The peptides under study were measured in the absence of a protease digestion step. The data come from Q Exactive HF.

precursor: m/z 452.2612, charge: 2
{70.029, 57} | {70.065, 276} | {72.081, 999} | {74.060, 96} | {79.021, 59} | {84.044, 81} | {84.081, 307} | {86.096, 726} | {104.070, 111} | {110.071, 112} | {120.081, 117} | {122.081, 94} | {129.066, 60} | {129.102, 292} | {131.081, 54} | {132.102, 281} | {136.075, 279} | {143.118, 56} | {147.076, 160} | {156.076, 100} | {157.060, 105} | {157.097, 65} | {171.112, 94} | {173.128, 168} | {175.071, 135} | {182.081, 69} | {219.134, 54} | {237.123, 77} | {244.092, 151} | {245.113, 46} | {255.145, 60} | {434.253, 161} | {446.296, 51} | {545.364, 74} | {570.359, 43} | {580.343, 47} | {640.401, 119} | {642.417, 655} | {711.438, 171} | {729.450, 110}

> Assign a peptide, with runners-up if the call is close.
{"SSSPVKSVL": "99%"}

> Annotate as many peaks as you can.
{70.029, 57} unknown | {70.065, 276} Imm-P | {72.081, 999} Imm-V | {74.060, 96} unknown | {79.021, 59} unknown | {84.044, 81} unknown | {84.081, 307} Imm-K-17 | {86.096, 726} Imm-L/I | {104.070, 111} unknown | {110.071, 112} unknown | {120.081, 117} unknown | {122.081, 94} unknown | {129.066, 60} unknown | {129.102, 292} unknown | {131.081, 54} unknown | {132.102, 281} y1 | {136.075, 279} unknown | {143.118, 56} unknown | {147.076, 160} a2 | {156.076, 100} unknown | {157.060, 105} b2-18 | {157.097, 65} unknown | {171.112, 94} unknown | {173.128, 168} unknown | {175.071, 135} b2 | {182.081, 69} unknown | {219.134, 54} unknown | {237.123, 77} unknown | {244.092, 151} b3-18 | {245.113, 46} unknown | {255.145, 60} unknown | {434.253, 161} unknown | {446.296, 51} y4 | {545.364, 74} y5 | {570.359, 43} unknown | {580.343, 47} unknown | {640.401, 119} unknown | {642.417, 655} y6 | {711.438, 171} y7-18 | {729.450, 110} y7

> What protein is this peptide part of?
Structure-specific endonuclease subunit EME1 (EME1, Q96AY2, Homo sapiens), residues 115 to 123.